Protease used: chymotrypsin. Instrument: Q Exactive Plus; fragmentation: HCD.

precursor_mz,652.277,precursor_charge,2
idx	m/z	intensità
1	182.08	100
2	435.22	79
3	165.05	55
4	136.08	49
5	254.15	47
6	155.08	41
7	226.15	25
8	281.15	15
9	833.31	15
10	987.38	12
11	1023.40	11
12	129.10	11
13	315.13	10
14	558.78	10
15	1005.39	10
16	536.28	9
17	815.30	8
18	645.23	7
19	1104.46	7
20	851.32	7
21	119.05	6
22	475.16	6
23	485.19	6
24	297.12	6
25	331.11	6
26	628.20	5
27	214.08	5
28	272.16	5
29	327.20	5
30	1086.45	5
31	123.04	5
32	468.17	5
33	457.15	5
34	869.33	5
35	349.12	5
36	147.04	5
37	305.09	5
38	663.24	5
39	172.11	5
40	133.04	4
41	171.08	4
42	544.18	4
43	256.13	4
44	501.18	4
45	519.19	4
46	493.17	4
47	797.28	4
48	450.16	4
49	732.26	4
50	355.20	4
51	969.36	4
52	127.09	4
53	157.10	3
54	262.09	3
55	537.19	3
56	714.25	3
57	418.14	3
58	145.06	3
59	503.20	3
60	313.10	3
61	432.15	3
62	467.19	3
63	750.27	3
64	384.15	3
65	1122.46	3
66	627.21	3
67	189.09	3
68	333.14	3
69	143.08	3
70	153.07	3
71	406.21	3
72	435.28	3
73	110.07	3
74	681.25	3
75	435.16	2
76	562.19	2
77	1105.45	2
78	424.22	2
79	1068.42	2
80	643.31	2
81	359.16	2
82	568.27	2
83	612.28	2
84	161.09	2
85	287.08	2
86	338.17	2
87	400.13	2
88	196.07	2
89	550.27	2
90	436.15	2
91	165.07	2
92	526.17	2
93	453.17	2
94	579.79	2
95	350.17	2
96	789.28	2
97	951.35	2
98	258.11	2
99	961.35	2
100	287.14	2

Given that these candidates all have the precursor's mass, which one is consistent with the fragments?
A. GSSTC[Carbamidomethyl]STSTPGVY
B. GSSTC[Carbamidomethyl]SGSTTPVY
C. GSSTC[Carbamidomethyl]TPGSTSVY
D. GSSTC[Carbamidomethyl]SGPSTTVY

The answer is A. Matches among the b and y ions: 11 for A, 7 for B, 7 for C and 7 for D.

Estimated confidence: very strong, 99%
Peak labels: y1 182.08, y4 435.22, imm. Y 136.08, int PGV 254.15, int PG 155.08, y2 281.15, b11 1023.40, int GV-CO 129.10, b4-H2O 315.13, b11-H2O 1005.39, y5 536.28, b12-H2O 1104.46, b9-H2O 851.32, b5-H2O 475.16, int STC[Carbamidomethyl]-H2O 331.11, b3-H2O 214.08, b9 869.33, int STC[Carbamidomethyl] 349.12, b7-H2O 663.24, imm. C(cam) 133.04, int ST-H2O 171.08, int TPG 256.13, b5 493.17, int TC[Carbamidomethyl]ST 450.16, int TPGV 355.20, int PG-CO 127.09, int GV 157.10, int TC[Carbamidomethyl] 262.09, b2 145.06, b8-H2O 750.27, int ST 189.09, b4 333.14, b7 681.25, b6-H2O 562.19, int ST-CO 161.09, y3 338.17, int SSTC[Carbamidomethyl] 436.15